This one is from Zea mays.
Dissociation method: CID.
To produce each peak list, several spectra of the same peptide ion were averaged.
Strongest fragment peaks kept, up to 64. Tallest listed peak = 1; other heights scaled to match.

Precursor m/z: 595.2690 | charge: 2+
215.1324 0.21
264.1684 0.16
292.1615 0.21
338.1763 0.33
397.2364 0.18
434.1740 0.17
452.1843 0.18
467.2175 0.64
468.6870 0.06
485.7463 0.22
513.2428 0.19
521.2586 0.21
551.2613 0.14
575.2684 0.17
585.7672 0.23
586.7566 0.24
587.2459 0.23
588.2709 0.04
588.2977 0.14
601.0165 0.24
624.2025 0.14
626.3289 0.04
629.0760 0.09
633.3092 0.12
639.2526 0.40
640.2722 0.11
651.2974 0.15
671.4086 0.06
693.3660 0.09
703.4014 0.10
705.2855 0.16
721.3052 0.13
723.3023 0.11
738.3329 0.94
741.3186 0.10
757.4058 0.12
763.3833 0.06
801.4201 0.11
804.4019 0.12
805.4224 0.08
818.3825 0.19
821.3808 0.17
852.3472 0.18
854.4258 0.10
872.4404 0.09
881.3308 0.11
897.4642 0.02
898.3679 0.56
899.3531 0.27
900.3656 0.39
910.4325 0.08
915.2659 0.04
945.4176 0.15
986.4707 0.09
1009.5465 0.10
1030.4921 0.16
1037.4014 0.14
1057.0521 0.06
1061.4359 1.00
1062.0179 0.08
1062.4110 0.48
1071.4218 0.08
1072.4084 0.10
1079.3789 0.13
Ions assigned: 264.1684 a2 | 292.1615 b2 | 338.1763 y2 | 434.1740 b3-H2O | 452.1843 b3 | 467.2175 y3 | 551.2613 b4 | 586.7566 prec-NH3²⁺ | 639.2526 y5 | 705.2855 b6-H2O | 721.3052 y6-NH3 | 723.3023 b6 | 738.3329 y6 | 852.3472 b7 | 881.3308 y7-NH3 | 898.3679 y7 | 1061.4359 y8
Best match: KYC[Carbamidomethyl]VGDEYR
Reliability: 99%
Other contenders: none
Modified residues: carbamidomethylation on C3 | Formula: C51H76N14O17S | Calculated mass: 1188.5234 Da | Explained intensity: 46% | Order not shown by the fragments: G5-D6, Y8-R9